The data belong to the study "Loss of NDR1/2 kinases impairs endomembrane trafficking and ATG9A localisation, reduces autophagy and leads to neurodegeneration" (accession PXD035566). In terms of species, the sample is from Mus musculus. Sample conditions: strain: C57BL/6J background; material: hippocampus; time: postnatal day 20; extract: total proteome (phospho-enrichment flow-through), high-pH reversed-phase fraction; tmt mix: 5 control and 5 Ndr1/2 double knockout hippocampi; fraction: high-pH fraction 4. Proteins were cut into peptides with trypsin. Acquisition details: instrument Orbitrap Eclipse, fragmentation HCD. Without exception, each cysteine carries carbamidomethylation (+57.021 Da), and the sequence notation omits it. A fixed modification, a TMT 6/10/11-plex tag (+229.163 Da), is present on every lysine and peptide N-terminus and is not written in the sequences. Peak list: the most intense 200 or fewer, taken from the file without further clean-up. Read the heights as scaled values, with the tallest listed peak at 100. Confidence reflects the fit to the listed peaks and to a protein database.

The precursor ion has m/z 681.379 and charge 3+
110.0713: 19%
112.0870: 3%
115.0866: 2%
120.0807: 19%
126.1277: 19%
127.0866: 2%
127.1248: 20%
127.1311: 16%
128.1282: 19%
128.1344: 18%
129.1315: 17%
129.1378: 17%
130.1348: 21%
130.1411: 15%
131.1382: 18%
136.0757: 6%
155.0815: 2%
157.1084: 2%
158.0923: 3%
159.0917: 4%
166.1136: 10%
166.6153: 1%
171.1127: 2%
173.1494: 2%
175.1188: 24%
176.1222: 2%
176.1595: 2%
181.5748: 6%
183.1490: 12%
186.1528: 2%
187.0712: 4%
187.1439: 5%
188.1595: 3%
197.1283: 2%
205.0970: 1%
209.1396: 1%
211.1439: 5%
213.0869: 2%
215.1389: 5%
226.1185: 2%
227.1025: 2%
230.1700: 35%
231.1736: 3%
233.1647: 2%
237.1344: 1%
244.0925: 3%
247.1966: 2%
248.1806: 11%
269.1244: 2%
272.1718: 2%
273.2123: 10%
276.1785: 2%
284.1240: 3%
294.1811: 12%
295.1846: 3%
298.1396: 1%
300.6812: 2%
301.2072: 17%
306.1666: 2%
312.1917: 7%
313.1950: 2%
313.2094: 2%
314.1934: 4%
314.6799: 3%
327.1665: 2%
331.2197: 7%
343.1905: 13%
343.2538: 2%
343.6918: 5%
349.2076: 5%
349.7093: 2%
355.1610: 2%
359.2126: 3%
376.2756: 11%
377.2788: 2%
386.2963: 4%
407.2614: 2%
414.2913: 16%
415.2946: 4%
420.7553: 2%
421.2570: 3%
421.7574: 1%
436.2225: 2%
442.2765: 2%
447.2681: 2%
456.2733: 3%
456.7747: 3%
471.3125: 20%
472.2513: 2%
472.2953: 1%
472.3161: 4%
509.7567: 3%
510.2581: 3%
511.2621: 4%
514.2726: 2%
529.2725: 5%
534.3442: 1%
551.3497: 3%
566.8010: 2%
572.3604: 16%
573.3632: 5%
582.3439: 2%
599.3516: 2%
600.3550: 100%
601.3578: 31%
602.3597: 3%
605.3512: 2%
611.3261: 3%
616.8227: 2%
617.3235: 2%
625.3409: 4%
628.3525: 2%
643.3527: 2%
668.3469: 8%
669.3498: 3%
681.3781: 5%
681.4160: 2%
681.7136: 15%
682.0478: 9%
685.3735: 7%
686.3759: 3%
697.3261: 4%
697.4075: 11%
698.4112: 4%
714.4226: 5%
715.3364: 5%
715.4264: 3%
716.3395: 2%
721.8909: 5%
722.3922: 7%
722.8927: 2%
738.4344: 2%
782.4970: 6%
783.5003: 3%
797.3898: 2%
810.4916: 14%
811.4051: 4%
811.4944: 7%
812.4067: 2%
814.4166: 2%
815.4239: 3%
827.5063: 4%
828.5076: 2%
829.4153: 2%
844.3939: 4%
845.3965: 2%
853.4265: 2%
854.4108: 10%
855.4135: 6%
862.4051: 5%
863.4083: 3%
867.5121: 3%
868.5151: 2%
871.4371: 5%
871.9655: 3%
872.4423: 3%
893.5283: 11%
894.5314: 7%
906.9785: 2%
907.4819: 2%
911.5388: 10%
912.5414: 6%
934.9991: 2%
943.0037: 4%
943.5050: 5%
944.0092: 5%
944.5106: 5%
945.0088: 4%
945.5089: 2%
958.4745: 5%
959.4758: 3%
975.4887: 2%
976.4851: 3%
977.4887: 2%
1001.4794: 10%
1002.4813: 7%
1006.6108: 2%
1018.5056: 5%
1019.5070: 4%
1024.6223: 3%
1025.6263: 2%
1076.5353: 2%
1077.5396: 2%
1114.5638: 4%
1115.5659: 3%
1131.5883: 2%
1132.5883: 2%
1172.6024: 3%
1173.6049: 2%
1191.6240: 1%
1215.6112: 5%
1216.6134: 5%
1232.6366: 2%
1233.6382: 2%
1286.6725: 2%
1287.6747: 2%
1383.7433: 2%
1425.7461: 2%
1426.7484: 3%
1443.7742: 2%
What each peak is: 112.09 is imm. R-NH3, 120.08 is imm. F, 126.13 is tag reporter, 127.09 is int(GP-CO), 127.12 is tag reporter, 127.13 is tag reporter, 128.13 is tag reporter, 128.13 is tag reporter, 129.13 is tag reporter, 129.14 is tag reporter, 130.13 is tag reporter, 130.14 is tag reporter, 131.14 is tag reporter, 155.08 is int(GP), 157.11 is y1-H2O, 158.09 is y1-NH3, 166.11 is y2++, 166.62 is y2++ isotope, 171.11 is int(LG), 175.12 is y1, 176.12 is y1 isotope, 183.15 is int(PI-CO), 187.07 is int(GE), 187.14 is int(IT-CO), 197.13 is int(IT-H2O), 205.10 is int(FG), 211.14 is int(PI), 215.14 is int(IT), 226.12 is int(GPA), 227.10 is int(EP), 230.17 is intact tag, 231.17 is intact tag isotope, 244.09 is int(GEG), 273.21 is a1, 284.12 is int(GEP), 294.18 is int(PIT-H2O), 295.18 is int(PIT-H2O) isotope, 298.14 is int(PAE), 301.21 is b1, 306.17 is y5-NH3++, 312.19 is int(PIT), 313.20 is int(PIT) isotope, 313.21 is y2-H2O, 314.19 is y2-NH3, 314.68 is y5++, 331.22 is y2, 343.19 is y6++, 343.69 is y6++ isotope, 355.16 is int(EGPA), 386.30 is a2, 414.29 is b2, 415.29 is b2 isotope, 436.22 is y8++, 471.31 is b3, 472.32 is b3 isotope, 509.76 is y9++, 510.26 is y9++ isotope, 514.27 is y4-NH3, 572.36 is a4, 573.36 is a4 isotope, 582.34 is b4-H2O, 600.36 is b4, 601.36 is b4 isotope, 602.36 is b4 2nd isotope, 611.33 is y5-NH3, 616.82 is y11++, 617.32 is y11++ isotope, 628.35 is y5, 668.35 is y6-NH3, 669.35 is y6-NH3 isotope, 681.38 is prec+++, 685.37 is y6, 686.38 is y6 isotope, 697.41 is b5, 698.41 is b5 isotope, 721.89 is y13++, 722.39 is y13++ isotope, 722.89 is y13++ 2nd isotope, 782.50 is a6, 783.50 is a6 isotope, 797.39 is y7-NH3, 810.49 is b6, 811.49 is b6 isotope, 814.42 is y7, 853.43 is y8-H2O, 854.41 is y8-NH3, 855.41 is y8-NH3 isotope, 871.44 is y8, 872.44 is y8 isotope, 893.53 is b7-H2O, 894.53 is b7-H2O isotope, 911.54 is b7, 912.54 is b7 isotope, 1001.48 is y9-NH3, 1002.48 is y9-NH3 isotope, 1006.61 is b8-H2O, 1018.51 is y9, 1019.51 is y9 isotope, 1024.62 is b8, 1025.63 is b8 isotope, 1114.56 is y10-NH3, 1115.57 is y10-NH3 isotope, 1131.59 is y10, 1132.59 is y10 isotope, 1215.61 is y11-NH3, 1216.61 is y11-NH3 isotope, 1232.64 is y11, 1233.64 is y11 isotope, 1425.75 is y13-NH3, 1426.75 is y13-NH3 isotope
Candidates, best first:
- ALGEPITLFGEGPAERR (prob. 99%)
Cleavages seen: 14 of 16
Protein's organism: Mus musculus
Precursor neutral mass: 2041.115 Da